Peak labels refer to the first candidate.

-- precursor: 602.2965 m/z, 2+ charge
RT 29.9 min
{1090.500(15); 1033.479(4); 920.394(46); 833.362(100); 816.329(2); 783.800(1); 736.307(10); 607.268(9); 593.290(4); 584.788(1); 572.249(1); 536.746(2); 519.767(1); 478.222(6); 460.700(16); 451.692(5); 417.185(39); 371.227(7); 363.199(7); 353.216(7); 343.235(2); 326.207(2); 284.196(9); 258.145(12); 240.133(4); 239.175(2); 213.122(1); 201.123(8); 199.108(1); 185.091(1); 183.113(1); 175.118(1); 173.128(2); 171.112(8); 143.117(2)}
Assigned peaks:
- 175.118: y1+
- 363.199: y3+
- 478.222: y4+
- 607.268: y5+
- 736.307: y6+
- 833.362: y7+
- 417.185: y7++
- 920.394: y8+
- 460.700: y8++
- 1033.479: y9+
- 1090.500: y10+
- 171.112: b2+
- 284.196: b3+
- 371.227: b4+
- 816.329: y7-NH3+
- 451.692: y8-H2O++
- 536.746: y10-H2O++
- 353.216: b4-H2O+
- 143.117: a2+
- 343.235: a4+
- 593.290: precursor-H2O++
- 173.128: LS-CO internal
- 183.113: LS-H2O internal
- 185.091: SP internal
- 201.123: LS internal
- 240.133: GLS-H2O internal
- 258.145: GLS internal
Candidates:
#1 LGLSPEEDSTR | 99%
Elemental formula: C49H82N14O21
Calculated mass: 1202.5779 Da
Backbone bonds with an ion: 9 of 10
Protein match: C-type lectin domain family 12 member A (CLEC12A, Q5QGZ9)
Location: 191-201
Residues whose order the peaks leave open: S9-T10

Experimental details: Species of origin: Homo sapiens. MS2 fragmentation method: HCD.